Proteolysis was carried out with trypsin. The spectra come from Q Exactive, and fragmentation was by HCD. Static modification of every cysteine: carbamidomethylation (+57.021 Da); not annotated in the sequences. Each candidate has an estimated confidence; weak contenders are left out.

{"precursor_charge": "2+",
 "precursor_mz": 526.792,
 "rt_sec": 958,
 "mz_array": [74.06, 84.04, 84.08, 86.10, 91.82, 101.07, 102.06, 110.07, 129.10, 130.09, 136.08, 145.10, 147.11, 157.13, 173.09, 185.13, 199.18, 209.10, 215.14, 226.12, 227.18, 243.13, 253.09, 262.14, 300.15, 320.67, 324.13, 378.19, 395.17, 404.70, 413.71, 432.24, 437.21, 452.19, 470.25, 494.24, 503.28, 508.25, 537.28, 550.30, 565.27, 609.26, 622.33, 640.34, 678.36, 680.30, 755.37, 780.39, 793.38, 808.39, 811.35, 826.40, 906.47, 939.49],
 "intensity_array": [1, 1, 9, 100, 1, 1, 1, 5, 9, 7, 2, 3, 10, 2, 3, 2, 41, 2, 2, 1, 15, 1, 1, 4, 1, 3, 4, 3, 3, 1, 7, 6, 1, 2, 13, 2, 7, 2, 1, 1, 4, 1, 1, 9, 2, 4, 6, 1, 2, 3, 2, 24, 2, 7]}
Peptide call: ILADHAGLDK (0.99)
Mods: none; Bonds covered: 9 of 9; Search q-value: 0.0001; Source protein: 3-isopropylmalate dehydratase large subunit (leuC, A3DHI4); Organism: Acetivibrio thermocellus; Stretches of unproven order: none
Interpreted peaks: [(84.08, "imm. K-NH3"), (86.10, "imm. L/I"), (110.07, "imm. H"), (129.10, "y(1)-H2O"), (130.09, "y(1)-NH3"), (147.11, "y(1)"), (157.13, "int(LA-CO)"), (185.13, "int(LA)"), (199.18, "a(2)"), (209.10, "int(HA)"), (227.18, "b(2)"), (253.09, "int(DH)"), (262.14, "y(2)"), (300.15, "int(LAD)"), (320.67, "y(6)²⁺"), (324.13, "int(ADH)"), (378.19, "y(7)²⁺"), (395.17, "int(ADHA)"), (404.70, "y(8)-H2O²⁺"), (413.71, "y(8)²⁺"), (432.24, "y(4)"), (437.21, "int(LADH)"), (470.25, "y(9)²⁺"), (503.28, "y(5)"), (550.30, "b(5)"), (622.33, "y(6)-H2O"), (640.34, "y(6)"), (678.36, "b(7)"), (755.37, "y(7)"), (808.39, "y(8)-H2O"), (826.40, "y(8)"), (906.47, "b(9)"), (939.49, "y(9)")]